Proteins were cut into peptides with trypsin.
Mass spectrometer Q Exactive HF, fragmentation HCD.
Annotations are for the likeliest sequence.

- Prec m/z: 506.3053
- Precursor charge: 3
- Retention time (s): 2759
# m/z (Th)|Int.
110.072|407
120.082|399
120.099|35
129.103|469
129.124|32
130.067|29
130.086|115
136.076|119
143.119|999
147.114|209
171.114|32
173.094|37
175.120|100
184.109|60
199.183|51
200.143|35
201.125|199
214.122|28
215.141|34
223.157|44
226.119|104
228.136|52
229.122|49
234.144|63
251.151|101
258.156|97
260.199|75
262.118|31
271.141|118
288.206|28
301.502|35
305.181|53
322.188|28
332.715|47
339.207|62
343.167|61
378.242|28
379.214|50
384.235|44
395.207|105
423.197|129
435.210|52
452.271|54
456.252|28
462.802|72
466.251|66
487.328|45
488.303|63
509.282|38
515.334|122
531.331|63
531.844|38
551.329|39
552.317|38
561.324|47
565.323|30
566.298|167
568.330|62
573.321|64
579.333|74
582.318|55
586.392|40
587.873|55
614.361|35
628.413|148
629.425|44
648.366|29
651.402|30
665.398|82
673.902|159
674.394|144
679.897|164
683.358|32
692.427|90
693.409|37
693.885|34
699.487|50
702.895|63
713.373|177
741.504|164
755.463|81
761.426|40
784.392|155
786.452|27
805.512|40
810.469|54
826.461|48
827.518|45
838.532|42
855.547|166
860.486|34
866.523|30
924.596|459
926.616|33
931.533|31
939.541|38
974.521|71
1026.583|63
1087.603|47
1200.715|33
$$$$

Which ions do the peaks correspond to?
* 147.114 = y1
* 260.199 = y2
* 487.328 = y4
* 586.392 = y5
* 699.487 = y6
* 924.596 = y8
* 462.802 = y8 2+
* 531.331 = y9 2+
* 587.873 = y10 2+
* 673.902 = y12 2+
* 171.114 = b1
* 228.136 = b2
* 343.167 = b3
* 456.252 = b4
* 466.251 = b8 2+
* 129.103 = y1-H2O
* 130.086 = y1-NH3
* 143.119 = a1
* 200.143 = a2
* 339.207 = internal-PQI
* 552.317 = internal-PQIVN
* 665.398 = internal-PQIVNL
* 110.072 = immonium H

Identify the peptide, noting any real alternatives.
(cam)-IGDLHPQIVNLLK
Match confidence: probable
Also possible: none

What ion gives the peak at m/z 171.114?
m/z 171.114 is identified as b1, representing the first residue (I), charge 1+.